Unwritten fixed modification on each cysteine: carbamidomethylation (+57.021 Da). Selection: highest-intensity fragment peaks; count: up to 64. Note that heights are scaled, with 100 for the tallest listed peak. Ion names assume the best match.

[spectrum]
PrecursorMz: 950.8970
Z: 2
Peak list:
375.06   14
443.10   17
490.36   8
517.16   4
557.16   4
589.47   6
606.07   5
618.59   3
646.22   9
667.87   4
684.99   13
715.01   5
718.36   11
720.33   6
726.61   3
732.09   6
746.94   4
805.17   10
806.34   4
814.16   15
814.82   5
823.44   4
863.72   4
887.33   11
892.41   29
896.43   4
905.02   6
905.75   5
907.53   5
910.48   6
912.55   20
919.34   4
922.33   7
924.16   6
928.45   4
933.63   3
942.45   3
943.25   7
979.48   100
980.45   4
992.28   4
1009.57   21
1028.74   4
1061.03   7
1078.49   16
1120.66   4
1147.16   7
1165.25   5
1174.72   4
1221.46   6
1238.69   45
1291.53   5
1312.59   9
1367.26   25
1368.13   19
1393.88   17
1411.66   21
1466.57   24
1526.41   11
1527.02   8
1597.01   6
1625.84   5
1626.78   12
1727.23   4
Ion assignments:
y3+	375.06
y4+	490.36
b4-NH3+	517.16
y5+	589.47
b5-NH3+	646.22
y6+	718.36
b6-H2O+ or y7+	805.17
y14++	814.16
b6+	823.44
y8+	892.41
b7+	922.33
y9+	979.48
y9+ 13C	980.45
b8-NH3+	992.28
b8+	1009.57
y10+	1078.49
y11-NH3+	1221.46
y11+	1238.69
b11+	1312.59
b12+	1411.66
y13+	1466.57
b13+	1526.41
y14+	1626.78
Leading candidate: CNCVECVSSSEVDSLR
Confidence in the match: almost certain
Other possibilities: none
PTMs: only the fixed ones; Chemical formula: C72H121N23O31S3; Precursor error: +1.8 ppm; Bond coverage: 10 of 15; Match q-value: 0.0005; Order not fixed by the main ion series: C1-N2, V4-E5, S14-R16

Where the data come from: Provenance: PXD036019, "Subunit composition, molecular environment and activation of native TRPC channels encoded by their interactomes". Organisms in this study: Mus musculus and Rattus norvegicus. Enzyme: trypsin. Fragment tolerance: 0.5 m/z.